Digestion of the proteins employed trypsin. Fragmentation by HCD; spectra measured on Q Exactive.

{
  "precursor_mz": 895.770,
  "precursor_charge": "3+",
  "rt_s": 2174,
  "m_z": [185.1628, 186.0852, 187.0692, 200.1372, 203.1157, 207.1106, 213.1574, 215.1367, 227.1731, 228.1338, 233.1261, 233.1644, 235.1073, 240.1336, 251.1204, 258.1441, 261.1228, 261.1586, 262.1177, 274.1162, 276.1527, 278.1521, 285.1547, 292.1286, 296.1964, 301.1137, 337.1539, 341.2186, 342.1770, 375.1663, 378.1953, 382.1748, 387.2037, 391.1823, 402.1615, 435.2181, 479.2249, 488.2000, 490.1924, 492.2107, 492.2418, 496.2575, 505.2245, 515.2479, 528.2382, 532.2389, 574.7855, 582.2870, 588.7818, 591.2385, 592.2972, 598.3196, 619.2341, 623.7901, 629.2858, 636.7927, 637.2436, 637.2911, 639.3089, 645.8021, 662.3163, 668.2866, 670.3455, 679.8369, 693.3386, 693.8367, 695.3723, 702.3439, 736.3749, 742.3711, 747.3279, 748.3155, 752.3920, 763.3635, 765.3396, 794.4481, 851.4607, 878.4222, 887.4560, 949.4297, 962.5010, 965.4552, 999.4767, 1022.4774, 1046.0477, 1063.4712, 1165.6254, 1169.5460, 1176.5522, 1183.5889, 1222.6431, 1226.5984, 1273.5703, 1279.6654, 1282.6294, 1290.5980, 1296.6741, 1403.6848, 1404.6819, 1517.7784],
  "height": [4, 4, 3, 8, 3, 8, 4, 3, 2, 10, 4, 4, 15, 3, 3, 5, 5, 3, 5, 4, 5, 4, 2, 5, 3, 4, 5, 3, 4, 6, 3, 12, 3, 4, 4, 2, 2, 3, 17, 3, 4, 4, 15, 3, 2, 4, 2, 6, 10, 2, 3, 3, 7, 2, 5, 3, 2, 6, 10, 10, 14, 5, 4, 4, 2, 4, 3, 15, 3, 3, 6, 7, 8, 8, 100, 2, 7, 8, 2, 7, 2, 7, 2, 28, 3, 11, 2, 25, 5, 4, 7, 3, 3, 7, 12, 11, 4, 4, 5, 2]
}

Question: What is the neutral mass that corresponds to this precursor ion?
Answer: From (m/z − 1.00728) × 3 we get 2684.288 Da.

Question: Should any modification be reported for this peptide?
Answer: Yes, as follows: oxidation on M2.

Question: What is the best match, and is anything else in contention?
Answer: KM[Oxidation]SEGITGENLNILFGSIPYNDEK (firm)

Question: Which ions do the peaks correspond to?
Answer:
ion	m/z
y2	276.1527
y3	391.1823
y4	505.2245
y5	668.2866
y6	765.3396
y7	878.4222
y8	965.4552
y9	1022.4774
y10	1169.5460
y11	1282.6294
b4	492.2107
b6	662.3163
b7	763.3635
b9	949.4297
b10	1063.4712
b10++	532.2389
b11	1176.5522
b11++	588.7818
b12	1290.5980
b12++	645.8021
b13	1403.6848
b13++	702.3439
y2-H2O	258.1441
y4-NH3	488.2000
y6-H2O	747.3279
y6-NH3	748.3155
b6-CH4SO	598.3196
b10-CH4SO	999.4767
b12-CH4SO	1226.5984
b12-NH3	1273.5703
b12-H2O++	636.7927
b12-NH3++	637.2911
b13-H2O++	693.3386
b13-NH3++	693.8367
internal-EG	187.0692
internal-NL-CO	200.1372
internal-IT	215.1367
internal-IL	227.1731
internal-NL	228.1338
internal-PY-CO	233.1261
internal-LF-CO	233.1644
internal-PY	261.1228
internal-LF	261.1586
internal-FGS-H2O	274.1162
internal-FGS	292.1286
internal-GEN	301.1137
internal-LNI	341.2186
internal-NLN	342.1770
internal-PYN	375.1663
internal-TGEN	402.1615
internal-PYND	490.1924
internal-PYNDE	619.2341
b13 13C	1404.6819

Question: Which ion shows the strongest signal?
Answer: Ion y6 is the peak at m/z 765.3396: the last 6 residues (PYNDEK), charge 1+.

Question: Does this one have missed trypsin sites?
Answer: Cleavage did not occur after K1; the total is 1.